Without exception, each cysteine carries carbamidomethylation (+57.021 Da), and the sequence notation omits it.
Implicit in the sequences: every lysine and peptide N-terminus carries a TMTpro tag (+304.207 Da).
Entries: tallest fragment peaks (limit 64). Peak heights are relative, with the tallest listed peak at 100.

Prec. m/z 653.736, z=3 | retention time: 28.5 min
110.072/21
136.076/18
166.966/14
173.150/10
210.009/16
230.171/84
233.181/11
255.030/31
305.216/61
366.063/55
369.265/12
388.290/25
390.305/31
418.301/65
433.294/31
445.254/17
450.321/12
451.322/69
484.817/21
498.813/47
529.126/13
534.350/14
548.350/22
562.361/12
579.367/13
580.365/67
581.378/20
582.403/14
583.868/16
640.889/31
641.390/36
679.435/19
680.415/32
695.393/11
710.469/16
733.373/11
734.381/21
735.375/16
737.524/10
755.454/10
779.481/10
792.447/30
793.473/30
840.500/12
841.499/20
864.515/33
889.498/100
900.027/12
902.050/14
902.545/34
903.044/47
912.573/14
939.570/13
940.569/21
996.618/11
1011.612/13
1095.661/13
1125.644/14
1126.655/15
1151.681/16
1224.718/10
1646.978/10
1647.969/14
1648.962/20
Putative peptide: KQMVANVEK
Match confidence: 99%
Theoretical neutral mass: 1958.1805 Da
Backbone bonds with an ion: 8 of 8
Observed mass: 1958.186 Da
Residues the ladder does not order: none
Annotation: 451.322 = y1; 580.365 = y2; 679.435 = y3; 793.473 = y4; 864.515 = y5; 737.524 = b1; 369.265 = b1++; 433.294 = b2++; 996.618 = b3; 498.813 = b3++; 548.350 = b4++; 583.868 = b5++; 640.889 = b6++; 305.216 = cleaved tag; 641.390 = b6++ iso1

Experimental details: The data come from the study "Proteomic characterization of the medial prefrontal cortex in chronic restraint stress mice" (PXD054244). Organism of origin: Mus musculus. Conditions of this sample: material: medial prefrontal cortex. The peptides come from proteins digested with trypsin. The instrument used was Orbitrap Fusion Lumos.